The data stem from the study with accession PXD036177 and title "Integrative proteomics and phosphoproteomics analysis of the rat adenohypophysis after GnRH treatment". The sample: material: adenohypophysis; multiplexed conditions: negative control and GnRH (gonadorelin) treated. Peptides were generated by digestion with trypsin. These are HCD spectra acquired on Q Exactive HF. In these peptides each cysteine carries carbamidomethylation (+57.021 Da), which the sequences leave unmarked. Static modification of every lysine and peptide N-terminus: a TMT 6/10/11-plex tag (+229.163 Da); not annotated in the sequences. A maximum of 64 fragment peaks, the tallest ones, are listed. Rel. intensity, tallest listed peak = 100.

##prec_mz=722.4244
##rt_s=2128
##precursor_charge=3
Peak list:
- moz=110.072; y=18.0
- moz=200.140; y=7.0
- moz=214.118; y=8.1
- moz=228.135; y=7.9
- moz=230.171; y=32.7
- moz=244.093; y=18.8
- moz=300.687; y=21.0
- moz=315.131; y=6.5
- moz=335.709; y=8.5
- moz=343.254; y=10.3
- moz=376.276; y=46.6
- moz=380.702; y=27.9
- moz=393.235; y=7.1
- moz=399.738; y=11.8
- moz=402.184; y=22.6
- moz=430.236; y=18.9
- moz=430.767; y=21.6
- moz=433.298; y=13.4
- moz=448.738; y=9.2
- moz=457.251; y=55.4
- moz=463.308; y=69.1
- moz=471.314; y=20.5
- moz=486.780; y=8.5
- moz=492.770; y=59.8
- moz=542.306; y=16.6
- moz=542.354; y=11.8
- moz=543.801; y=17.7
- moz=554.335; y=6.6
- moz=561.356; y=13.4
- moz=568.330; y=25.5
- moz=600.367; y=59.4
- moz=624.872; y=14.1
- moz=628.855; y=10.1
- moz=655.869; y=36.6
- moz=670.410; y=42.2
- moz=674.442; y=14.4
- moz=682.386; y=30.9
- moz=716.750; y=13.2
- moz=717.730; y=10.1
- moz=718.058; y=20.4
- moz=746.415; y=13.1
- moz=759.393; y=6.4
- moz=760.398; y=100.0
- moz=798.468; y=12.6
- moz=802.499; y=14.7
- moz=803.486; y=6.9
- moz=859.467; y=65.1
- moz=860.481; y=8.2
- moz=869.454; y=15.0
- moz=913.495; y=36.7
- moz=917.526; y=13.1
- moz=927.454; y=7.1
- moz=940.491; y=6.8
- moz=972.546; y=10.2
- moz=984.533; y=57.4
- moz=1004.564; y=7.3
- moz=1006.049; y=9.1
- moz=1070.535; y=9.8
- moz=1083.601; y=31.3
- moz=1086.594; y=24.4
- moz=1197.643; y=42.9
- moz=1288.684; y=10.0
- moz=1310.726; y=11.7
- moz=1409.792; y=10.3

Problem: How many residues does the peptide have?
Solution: Residue count: 13.

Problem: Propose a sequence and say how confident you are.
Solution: KGTDFQLN(+0.98)QLQGK (confidence 0.98)

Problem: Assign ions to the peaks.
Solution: 376.276 -> y1, 433.298 -> y2, 561.356 -> y3, 674.442 -> y4, 802.499 -> y5, 917.526 -> y6, 430.767 -> b4^2, 568.330 -> b6^2, 624.872 -> b7^2, 682.386 -> b8^2, 746.415 -> b9^2, 716.750 -> precursor-NH3^3, 230.171 -> cleaved tag

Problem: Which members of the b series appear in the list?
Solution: b4, b6, b7, b8 and b9.